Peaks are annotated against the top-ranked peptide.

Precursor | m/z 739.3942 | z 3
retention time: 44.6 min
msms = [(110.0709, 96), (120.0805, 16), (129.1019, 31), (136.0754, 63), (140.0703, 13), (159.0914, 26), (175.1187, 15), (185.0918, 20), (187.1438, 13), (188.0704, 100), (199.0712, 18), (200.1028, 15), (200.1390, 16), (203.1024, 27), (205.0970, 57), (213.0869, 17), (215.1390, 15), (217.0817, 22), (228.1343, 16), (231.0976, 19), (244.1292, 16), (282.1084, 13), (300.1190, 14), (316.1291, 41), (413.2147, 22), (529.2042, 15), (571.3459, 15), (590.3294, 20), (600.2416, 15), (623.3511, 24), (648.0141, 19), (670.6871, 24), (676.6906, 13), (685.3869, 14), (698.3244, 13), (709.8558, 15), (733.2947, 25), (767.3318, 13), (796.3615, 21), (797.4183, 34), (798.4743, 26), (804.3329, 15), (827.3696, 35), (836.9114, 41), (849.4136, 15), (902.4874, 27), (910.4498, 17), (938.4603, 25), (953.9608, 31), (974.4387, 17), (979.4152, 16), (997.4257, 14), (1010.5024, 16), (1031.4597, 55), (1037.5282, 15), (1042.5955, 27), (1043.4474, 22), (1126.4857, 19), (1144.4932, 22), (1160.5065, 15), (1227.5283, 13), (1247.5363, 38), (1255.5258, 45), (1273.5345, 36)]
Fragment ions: 110.0709 = H immonium; 120.0805 = F immonium; 187.1438 = a2+; 215.1390 = b2+; 413.2147 = y4+; 571.3459 = b5+; 590.3294 = b10++; 623.3511 = y6+; 685.3869 = b6+; 709.8558 = y13++; 797.4183 = b14++; 798.4743 = b7+; 849.4136 = y8-H2O+; 902.4874 = b16++; 938.4603 = y9+; 1037.5282 = y10+; 1042.5955 = b9+
Possible sequences:
1) LTDKINIPFHVAEDPLHSVA - 90%
Formula: C101H158N26O30
Backbone bonds with an ion: 9 of 19
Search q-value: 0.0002
Peptide ends: one end was not made by the enzyme

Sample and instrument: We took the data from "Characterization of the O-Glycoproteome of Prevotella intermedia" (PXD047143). The origin of the sample is Prevotella intermedia ATCC 25611 = DSM 20706. The sample: strain: ATCC 25611. Enzyme: trypsin. Acquired on Orbitrap Fusion Lumos.